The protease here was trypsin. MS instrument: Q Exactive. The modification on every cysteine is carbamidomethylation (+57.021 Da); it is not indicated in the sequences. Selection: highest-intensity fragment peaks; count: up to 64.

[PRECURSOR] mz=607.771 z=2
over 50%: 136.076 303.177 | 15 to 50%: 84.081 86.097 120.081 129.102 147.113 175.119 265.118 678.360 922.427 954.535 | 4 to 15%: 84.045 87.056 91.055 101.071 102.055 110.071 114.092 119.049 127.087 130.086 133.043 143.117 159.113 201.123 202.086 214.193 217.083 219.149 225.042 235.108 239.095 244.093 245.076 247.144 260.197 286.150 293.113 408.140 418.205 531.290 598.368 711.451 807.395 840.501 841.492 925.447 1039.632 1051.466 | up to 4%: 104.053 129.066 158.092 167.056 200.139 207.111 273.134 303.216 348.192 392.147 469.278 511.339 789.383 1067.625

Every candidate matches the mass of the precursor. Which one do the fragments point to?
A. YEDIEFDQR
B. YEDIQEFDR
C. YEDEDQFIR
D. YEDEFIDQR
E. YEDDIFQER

Answer: D
b and y ions matched: 8 for A, 6 for B, 7 for C, 10 for D and 6 for E.

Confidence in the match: 99%
Assigned peaks: [(136.076, "imm. Y"), (303.177, "y2"), (86.097, "imm. L/I"), (265.118, "a2"), (922.427, "y7"), (120.081, "imm. F"), (175.119, "y1"), (678.360, "y5"), (293.113, "b2"), (807.395, "y6"), (84.045, "imm. E-H2O"), (102.055, "imm. E"), (245.076, "int. ED"), (531.290, "y4"), (418.205, "y3"), (1051.466, "y8"), (408.140, "b3"), (286.150, "y2-NH3"), (101.071, "imm. Q"), (217.083, "int. ED-CO"), (244.093, "int. DQ"), (158.092, "y1-NH3"), (392.147, "int. DEF"), (789.383, "y6-H2O")]
Further peaks fit a co-eluting peptide: RILQSLENLK (2+, m/z 607.37): y1 147.113, y2 260.197, b4 511.339, b5 598.368, b6 711.451, b8 954.535, b9 1067.625